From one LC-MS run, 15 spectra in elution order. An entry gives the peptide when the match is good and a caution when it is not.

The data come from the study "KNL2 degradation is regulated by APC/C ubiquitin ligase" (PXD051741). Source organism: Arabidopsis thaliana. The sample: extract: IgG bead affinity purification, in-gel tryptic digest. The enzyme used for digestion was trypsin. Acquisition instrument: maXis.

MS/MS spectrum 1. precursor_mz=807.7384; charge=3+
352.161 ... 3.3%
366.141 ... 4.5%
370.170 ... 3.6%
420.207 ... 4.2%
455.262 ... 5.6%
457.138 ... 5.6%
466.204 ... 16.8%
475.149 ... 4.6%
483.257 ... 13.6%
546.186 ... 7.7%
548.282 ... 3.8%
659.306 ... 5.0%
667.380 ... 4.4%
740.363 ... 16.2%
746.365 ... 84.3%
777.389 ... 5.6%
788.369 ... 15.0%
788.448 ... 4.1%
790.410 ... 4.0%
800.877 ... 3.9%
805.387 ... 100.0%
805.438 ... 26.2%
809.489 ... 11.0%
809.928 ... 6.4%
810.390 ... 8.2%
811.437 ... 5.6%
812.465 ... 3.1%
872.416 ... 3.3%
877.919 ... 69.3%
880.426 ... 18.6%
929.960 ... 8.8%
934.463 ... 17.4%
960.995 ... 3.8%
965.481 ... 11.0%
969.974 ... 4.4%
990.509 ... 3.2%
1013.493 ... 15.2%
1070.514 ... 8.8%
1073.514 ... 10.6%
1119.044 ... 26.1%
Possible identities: {"ALPNSAIPTSEHNQTTEANQAVK": 0.90}
Calculated mass: 2420.1932 Da
Neutral mass: 2420.193 Da
Assignments: 877.92 = y16 2+; 934.46 = y17 2+ +I; 969.97 = y18 2+ +A; 1013.49 = y19 2+ +S; 1070.51 = y20 2+ +N; 1119.04 = y21 2+ +P; 746.37 = y21 3+; 483.26 = b5; 667.38 = b7 +AI; 455.26 = a5; 370.17 = PNSA internal

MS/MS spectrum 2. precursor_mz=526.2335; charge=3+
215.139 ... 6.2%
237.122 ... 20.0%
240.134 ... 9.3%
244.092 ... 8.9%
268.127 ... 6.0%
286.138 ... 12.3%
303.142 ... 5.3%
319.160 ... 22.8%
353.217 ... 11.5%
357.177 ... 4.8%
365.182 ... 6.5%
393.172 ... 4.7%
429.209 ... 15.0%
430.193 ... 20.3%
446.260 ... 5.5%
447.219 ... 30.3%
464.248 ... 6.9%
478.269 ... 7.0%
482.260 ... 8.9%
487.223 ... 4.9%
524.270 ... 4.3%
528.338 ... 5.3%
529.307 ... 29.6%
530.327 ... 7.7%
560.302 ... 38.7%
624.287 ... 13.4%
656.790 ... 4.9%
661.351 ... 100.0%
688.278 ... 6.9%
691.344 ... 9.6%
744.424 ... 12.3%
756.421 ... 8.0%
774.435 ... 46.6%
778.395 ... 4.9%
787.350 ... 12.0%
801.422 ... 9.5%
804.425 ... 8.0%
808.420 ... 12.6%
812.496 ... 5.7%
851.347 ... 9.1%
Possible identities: {"TYGGSFLYHM[+15.9949]NDR": 0.90}
Calculated mass: 1575.6776 Da
Neutral mass: 1575.679 Da
Assignments: 688.28 = y5; 851.35 = y6 +Y; 656.79 = y11 2+; 487.22 = y4-CH4SO; 624.29 = y5-CH4SO; 787.35 = y6-CH4SO; 237.12 = a2

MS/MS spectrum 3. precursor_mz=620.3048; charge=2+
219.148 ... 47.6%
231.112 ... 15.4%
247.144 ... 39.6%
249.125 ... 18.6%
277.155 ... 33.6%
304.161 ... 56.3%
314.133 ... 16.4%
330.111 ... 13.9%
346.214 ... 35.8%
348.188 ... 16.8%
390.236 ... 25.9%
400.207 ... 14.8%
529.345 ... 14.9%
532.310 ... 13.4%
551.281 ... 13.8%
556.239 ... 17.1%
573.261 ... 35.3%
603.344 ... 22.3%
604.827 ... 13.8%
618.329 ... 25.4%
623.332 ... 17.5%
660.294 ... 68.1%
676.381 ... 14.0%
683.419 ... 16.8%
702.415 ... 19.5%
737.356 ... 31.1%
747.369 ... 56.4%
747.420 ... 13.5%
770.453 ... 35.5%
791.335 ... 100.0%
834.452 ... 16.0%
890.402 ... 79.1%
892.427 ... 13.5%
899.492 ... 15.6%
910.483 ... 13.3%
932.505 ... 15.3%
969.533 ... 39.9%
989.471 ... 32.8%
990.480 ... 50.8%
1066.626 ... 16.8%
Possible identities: {"EFESAM[+15.9949]LQLR": 0.90}
Calculated mass: 1238.5965 Da
Neutral mass: 1238.595 Da
Assignments: 529.35 = y4; 676.38 = y5 +M[+15.9949]; 747.42 = y6 +A; 834.45 = y7 +S; 683.42 = y6-CH4SO; 770.45 = y7-CH4SO; 899.49 = y8-CH4SO; 249.13 = a2

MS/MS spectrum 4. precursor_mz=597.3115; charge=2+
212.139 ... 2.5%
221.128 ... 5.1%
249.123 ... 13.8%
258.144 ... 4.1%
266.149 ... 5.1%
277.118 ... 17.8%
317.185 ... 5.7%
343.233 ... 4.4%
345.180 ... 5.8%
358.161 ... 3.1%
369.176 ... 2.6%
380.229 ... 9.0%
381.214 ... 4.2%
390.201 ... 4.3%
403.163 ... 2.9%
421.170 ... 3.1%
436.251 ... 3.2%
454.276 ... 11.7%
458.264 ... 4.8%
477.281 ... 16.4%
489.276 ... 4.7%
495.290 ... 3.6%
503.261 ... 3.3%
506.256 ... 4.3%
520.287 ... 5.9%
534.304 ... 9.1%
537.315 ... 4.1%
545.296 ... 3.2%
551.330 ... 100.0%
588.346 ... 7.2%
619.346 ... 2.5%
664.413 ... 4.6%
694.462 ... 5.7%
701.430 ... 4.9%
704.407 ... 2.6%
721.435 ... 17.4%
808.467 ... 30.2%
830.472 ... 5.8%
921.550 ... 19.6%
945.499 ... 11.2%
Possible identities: {"TFDELVLNSR": 0.90}
Calculated mass: 1192.6088 Da
Neutral mass: 1192.608 Da
Assignments: 489.28 = y4; 588.35 = y5 +V; 701.43 = y6 +L; 830.47 = y7 +E; 945.50 = y8 +D; 249.12 = b2 +TF; 221.13 = a2

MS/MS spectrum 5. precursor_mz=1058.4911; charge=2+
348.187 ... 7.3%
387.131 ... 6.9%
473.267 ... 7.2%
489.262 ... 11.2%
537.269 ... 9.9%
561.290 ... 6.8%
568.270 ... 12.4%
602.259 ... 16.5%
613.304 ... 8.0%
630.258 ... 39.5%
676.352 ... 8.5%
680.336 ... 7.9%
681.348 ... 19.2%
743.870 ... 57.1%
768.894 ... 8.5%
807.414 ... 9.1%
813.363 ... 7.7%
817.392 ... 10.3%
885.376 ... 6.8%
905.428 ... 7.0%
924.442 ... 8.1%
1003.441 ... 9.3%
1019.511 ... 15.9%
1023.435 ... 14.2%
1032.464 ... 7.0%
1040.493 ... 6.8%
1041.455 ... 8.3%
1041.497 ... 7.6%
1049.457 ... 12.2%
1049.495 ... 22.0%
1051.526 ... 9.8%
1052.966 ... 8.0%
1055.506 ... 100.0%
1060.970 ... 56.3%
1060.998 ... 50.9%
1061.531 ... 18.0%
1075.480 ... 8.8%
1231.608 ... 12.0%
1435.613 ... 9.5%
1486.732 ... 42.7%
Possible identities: {"FGDYFPGTGHIQDIGYGSGK": 0.90}
Calculated mass: 2114.9698 Da
Neutral mass: 2114.968 Da
Assignments: 348.19 = y4; 568.27 = y6 +GY; 681.35 = y7 +I; 924.44 = y9 +QD; 1231.61 = y12 +GHI; 1486.73 = y15 +PGT; 743.87 = y15 2+; 817.39 = y16 2+ +F; 630.26 = b5; 885.38 = b8 +PGT; 1435.61 = b13; 1019.51 = y10-H2O; 602.26 = a5; 1049.50 = precursor-H2O 2+

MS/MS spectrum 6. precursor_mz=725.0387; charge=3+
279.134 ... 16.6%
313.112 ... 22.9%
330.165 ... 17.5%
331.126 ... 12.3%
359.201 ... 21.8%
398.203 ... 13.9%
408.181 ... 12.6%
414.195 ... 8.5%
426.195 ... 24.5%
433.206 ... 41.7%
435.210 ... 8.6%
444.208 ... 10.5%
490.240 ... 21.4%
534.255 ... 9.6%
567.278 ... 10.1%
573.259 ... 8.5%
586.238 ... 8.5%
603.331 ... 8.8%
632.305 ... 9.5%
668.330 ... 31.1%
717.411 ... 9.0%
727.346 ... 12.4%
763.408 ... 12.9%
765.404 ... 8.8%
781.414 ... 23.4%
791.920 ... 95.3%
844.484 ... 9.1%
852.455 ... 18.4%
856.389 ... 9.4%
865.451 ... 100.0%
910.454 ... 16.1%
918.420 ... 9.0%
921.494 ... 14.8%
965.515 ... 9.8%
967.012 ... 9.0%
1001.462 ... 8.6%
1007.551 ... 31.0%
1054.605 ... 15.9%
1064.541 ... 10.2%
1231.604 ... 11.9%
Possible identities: {"ENSLFGGDADITEKPIEPIK": 0.90}
Calculated mass: 2172.0950 Da
Neutral mass: 2172.094 Da
Assignments: 1054.61 = y9; 763.41 = y14 2+; 791.92 = y15 2+ +G; 865.45 = y16 2+ +F; 965.52 = y18 2+ +SL; 331.13 = b3 +ENS; 444.21 = b4 +L; 313.11 = b3-H2O; 426.20 = b4-H2O; 330.17 = DIT internal

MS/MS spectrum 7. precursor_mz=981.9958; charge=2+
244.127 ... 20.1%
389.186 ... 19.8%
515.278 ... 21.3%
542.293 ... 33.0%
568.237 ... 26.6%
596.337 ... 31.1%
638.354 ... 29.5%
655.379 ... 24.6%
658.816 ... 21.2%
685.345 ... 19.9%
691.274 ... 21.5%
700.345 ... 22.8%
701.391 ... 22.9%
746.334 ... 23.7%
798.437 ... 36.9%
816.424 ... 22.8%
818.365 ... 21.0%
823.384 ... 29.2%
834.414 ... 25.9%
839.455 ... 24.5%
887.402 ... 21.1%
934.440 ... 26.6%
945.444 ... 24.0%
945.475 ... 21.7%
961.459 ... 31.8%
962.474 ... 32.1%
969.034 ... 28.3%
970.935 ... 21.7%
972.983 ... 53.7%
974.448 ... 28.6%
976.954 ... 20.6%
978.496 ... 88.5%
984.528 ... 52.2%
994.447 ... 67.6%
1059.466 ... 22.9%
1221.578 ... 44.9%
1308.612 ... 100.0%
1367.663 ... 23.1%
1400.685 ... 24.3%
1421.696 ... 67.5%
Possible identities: {"VNSQLISNIC[+57.0215]TDALSAEK": 0.90}
Calculated mass: 1961.9728 Da
Neutral mass: 1961.977 Da
Assignments: 834.41 = y8; 994.45 = y9 +C[+57.0215]; 1221.58 = y11 +NI; 1308.61 = y12 +S; 1421.70 = y13 +I; 542.29 = b5; 655.38 = b6 +I; 638.35 = b6-NH3; 972.98 = precursor-H2O 2+

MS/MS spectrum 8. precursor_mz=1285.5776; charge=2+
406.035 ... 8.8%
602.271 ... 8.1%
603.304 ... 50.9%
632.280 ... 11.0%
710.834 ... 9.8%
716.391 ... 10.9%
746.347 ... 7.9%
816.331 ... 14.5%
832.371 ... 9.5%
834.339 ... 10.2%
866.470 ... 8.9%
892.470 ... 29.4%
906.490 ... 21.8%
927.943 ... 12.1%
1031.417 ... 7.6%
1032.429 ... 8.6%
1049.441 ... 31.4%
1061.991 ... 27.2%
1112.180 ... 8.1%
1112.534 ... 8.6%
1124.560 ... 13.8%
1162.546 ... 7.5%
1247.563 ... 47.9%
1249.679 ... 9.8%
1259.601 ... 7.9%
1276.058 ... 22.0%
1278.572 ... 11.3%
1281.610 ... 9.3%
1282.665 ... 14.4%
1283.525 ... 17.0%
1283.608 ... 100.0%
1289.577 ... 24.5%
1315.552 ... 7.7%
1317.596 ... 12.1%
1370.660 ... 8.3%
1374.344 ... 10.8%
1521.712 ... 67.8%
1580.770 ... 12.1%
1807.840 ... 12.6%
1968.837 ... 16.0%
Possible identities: {"EGFNPSMASQPGQDFSSSLPTETR": 0.90}
Calculated mass: 2569.1391 Da
Neutral mass: 2569.141 Da
Assignments: 603.30 = y5; 716.39 = y6 +L; 1124.56 = y10; 1521.71 = y14; 1807.84 = y17 +ASQ; 1061.99 = y20 2+ +PSM; 632.28 = b6; 834.34 = b8 +MA; 1049.44 = b10 +SQ; 816.33 = b8-H2O; 1031.42 = b10-H2O; 1032.43 = b10-NH3

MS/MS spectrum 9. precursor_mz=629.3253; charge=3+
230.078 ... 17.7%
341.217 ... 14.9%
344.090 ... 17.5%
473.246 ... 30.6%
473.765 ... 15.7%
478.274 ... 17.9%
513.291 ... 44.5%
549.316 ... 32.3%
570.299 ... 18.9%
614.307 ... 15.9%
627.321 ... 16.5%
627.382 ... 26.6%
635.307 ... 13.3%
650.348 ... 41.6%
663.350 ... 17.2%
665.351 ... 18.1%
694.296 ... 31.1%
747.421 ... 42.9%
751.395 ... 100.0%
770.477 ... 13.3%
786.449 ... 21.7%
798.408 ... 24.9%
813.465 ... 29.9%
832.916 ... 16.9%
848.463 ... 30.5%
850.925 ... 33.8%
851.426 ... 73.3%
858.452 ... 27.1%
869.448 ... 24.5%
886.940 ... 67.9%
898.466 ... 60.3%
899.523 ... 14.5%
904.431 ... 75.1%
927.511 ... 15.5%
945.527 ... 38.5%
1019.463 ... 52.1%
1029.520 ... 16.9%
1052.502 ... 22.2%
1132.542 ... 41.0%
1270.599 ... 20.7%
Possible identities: {"IAGVYLHIDPLSC[+57.0215]GWGK": 0.99}
Calculated mass: 1884.9556 Da
Species: Arabidopsis thaliana
Neutral mass: 1884.954 Da
Assignments: 694.30 = y6; 904.43 = y8 +PL; 1019.46 = y9 +D; 1132.54 = y10 +I; 635.31 = y11 2+ +H; 851.43 = y15 2+; 886.94 = y16 2+ +A; 341.22 = b4; 832.92 = b15-H2O 2+

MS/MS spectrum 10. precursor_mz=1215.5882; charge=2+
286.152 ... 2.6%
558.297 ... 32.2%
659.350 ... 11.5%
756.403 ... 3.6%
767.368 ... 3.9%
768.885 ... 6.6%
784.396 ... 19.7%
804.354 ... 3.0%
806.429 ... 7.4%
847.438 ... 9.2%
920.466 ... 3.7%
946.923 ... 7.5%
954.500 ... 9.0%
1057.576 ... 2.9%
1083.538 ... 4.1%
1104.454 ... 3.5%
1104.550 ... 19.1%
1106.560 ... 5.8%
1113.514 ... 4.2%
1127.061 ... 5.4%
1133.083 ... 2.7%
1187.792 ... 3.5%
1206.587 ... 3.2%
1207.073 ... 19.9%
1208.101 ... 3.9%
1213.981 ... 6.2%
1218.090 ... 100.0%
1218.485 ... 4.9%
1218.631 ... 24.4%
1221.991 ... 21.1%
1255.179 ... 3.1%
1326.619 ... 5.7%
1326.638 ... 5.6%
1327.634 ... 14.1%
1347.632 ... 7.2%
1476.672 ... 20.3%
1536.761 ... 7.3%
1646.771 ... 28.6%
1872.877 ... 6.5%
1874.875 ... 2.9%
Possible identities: {"WAGEQLVGIEQDPSNFTPANTR": 0.90}
Calculated mass: 2429.1612 Da
Neutral mass: 2429.162 Da
Assignments: 558.30 = y5; 659.35 = y6 +T; 806.43 = y7 +F; 920.47 = y8 +N; 1104.55 = y10 +PS; 1347.63 = y12 +QD; 1476.67 = y13 +E; 1646.77 = y15 +GI; 784.40 = b7; 954.50 = b9 +GI; 1083.54 = b10 +E; 1326.64 = b12 +QD; 1872.88 = b17; 767.37 = b7-NH3; 756.40 = a7; 1206.59 = precursor-H2O 2+; 1207.07 = precursor-NH3 2+

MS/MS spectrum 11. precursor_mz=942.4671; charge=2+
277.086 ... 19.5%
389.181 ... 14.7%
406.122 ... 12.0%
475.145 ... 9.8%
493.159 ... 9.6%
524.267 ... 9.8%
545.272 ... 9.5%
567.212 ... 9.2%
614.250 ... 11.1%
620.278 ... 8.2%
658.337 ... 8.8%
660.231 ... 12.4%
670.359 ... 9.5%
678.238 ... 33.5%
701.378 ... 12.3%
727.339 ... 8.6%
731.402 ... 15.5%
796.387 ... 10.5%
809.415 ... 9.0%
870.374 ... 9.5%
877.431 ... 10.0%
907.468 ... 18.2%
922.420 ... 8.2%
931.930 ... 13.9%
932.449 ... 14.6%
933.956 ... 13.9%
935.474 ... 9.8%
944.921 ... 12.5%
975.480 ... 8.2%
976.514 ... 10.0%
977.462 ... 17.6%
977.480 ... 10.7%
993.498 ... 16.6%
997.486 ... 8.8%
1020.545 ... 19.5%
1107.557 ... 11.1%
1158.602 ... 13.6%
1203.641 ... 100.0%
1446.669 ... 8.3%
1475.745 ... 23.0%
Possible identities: {"SLYDTFHLNFSSSIPR": 0.60}
Neutral mass: 1882.920 Da
Assignments: 907.47 = y8; 1020.55 = y9 +L; 727.34 = b6; 977.48 = b8 +HL; 933.96 = precursor-NH3 2+
Likely also present: M[+15.9949]EESGQPIDFNTLLDR (2+), giving 277.09 = b2; 493.16 = b4; 678.24 = b6; 731.40 = y6; 993.50 = y8; 1203.64 = y10; 1475.75 = y13

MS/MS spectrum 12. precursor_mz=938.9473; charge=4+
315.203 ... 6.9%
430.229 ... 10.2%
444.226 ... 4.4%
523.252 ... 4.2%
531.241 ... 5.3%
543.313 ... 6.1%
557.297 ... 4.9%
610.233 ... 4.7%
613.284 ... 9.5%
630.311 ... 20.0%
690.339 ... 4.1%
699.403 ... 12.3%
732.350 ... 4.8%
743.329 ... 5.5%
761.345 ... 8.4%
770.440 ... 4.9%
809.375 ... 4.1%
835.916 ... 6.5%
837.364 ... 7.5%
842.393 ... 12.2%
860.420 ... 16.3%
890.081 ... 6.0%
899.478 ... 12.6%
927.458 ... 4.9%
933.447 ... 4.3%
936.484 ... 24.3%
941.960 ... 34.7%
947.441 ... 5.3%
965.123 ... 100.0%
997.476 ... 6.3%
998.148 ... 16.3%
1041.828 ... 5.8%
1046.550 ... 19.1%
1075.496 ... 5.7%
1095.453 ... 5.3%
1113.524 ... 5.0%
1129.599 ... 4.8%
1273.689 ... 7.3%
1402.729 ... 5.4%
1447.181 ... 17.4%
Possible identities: {"SSEINVMVPGATPDGDWVEHALPQQYNHVFTEGK": 0.60}
Neutral mass: 3751.760 Da
Assignments: 890.08 = y23 3+; 1447.18 = y26 2+ +PGA; 965.12 = y26 3+; 998.15 = y27 3+ +V; 1041.83 = y28 3+ +M; 531.24 = b5; 630.31 = b6 +V; 761.35 = b7 +M; 860.42 = b8 +V; 613.28 = b6-NH3; 997.48 = b10-NH3; 444.23 = NVMV internal

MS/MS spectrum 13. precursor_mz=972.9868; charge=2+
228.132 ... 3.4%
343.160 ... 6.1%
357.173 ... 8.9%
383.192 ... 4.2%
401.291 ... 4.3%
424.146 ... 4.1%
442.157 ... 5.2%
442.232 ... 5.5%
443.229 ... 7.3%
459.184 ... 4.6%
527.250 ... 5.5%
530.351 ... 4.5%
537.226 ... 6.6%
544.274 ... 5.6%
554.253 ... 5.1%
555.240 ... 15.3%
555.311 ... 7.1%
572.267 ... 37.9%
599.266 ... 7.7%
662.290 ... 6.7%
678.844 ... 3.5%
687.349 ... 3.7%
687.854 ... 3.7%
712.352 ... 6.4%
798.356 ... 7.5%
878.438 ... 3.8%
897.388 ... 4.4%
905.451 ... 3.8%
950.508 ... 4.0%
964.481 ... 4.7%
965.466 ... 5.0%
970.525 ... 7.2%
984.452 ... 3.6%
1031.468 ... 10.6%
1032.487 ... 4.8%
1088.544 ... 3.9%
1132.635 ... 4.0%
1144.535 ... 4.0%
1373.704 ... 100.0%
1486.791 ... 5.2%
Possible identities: {"AGDTNLPENDELFQLLR": 0.90}
Calculated mass: 1943.9589 Da
Neutral mass: 1943.959 Da
Assignments: 401.29 = y3 +LLR; 1373.70 = y11; 687.35 = y11 2+; 1486.79 = y12 +L; 459.18 = b5; 572.27 = b6 +L; 798.36 = b8 +PE; 678.84 = y11-NH3 2+; 442.16 = b5-NH3; 554.25 = b6-H2O; 555.24 = b6-NH3; 544.27 = a6; 964.48 = precursor-NH3 2+; 687.85 = y11 2+ isotope

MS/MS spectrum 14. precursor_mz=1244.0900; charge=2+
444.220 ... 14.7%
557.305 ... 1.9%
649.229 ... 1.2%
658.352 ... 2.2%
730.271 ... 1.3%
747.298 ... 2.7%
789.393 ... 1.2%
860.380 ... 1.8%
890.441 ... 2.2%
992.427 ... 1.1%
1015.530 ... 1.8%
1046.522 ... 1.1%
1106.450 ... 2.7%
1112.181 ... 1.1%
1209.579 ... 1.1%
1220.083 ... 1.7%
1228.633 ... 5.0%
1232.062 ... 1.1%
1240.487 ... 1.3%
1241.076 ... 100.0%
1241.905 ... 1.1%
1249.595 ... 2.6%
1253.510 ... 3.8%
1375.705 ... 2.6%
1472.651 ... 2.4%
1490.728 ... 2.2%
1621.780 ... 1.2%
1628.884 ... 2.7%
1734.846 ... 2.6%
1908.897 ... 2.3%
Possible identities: {"MIGLGGLEMIPVGEGDVDDGELDR": 0.60}
Neutral mass: 2486.165 Da
Assignments: 1472.65 = y14; 1015.53 = b10

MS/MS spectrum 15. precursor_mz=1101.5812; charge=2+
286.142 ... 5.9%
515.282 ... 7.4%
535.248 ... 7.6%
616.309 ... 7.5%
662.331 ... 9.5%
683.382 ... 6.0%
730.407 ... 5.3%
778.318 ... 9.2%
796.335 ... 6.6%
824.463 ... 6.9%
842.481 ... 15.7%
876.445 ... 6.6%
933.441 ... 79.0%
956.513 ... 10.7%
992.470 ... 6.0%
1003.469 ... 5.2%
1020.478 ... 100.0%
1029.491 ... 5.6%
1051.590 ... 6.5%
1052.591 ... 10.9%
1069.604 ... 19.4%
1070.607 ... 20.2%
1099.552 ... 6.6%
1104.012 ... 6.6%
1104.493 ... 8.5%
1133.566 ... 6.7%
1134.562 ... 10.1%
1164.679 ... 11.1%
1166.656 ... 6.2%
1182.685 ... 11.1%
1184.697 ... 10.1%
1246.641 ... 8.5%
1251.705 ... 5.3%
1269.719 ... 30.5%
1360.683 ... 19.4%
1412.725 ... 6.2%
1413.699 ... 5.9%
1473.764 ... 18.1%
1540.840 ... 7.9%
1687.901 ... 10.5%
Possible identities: {"SAAVWTIINLISPSSPGAFDR": 0.90}
Calculated mass: 2201.1481 Da
Neutral mass: 2201.148 Da
Assignments: 662.33 = y6; 933.44 = y9 +PSS; 1020.48 = y10 +S; 1133.57 = y11 +I; 1246.64 = y12 +L; 1360.68 = y13 +N; 1473.76 = y14 +I; 1687.90 = y16 +TI; 616.31 = b6; 842.48 = b8 +II; 956.51 = b9 +N; 1069.60 = b10 +L; 1182.69 = b11 +I; 1269.72 = b12 +S; 1540.84 = b15 +PSS; 824.46 = b8-H2O; 1051.59 = b10-H2O; 1052.59 = b10-NH3; 1164.68 = b11-H2O; 1251.71 = b12-H2O; 1070.61 = b10 isotope